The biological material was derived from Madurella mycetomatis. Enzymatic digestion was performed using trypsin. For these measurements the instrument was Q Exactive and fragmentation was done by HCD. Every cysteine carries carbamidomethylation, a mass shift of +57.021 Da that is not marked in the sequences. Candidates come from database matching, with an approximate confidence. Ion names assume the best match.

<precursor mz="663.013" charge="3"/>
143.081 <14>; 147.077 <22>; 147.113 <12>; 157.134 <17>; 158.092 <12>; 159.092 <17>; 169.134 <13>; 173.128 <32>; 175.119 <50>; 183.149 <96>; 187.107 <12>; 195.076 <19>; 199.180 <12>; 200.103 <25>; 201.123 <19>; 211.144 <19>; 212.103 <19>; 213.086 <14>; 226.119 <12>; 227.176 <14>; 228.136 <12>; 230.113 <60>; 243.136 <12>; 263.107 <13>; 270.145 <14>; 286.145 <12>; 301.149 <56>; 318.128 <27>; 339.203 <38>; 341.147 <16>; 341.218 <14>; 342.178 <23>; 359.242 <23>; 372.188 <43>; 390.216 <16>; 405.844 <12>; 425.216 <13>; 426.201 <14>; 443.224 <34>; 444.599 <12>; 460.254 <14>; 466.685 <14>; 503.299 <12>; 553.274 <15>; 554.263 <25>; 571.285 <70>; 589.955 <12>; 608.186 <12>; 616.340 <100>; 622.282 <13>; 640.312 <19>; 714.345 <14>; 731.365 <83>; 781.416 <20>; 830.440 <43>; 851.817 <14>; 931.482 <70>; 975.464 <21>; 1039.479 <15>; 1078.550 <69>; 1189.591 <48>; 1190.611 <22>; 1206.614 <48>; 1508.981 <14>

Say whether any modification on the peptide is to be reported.
The answer is no.

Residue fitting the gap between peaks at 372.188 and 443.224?
Spacing 71.036 -> alanine (A), residue mass 71.037.

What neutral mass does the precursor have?
Using (m/z − 1.00728) × 3, the mass is 1986.017 Da.

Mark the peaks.
y1+: 175.119
y3+: 359.242
y5+: 616.340
y6+: 731.365
y7+: 830.440
y8+: 931.482
y9+: 1078.550
y10+: 1206.614
b2+: 230.113
b3+: 301.149
b4+: 372.188
b5+: 443.224
b6+: 571.285
b8+: 781.416
y1-NH3+: 158.092
y6-NH3+: 714.345
y10-NH3+: 1189.591
b2-H2O+: 212.103
b2-NH3+: 213.086
b5-H2O+: 425.216
b5-NH3+: 426.201
b6-H2O+: 553.274
b6-NH3+: 554.263
internal AA: 143.081
internal TV-CO: 173.128
internal PI-CO: 183.149
internal QA: 200.103
internal TV: 201.123
internal PI: 211.144
internal QP: 226.119
internal QPI: 339.203
internal QAAA: 342.178

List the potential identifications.
TQAAAQPIQFTVDQEALR (99%)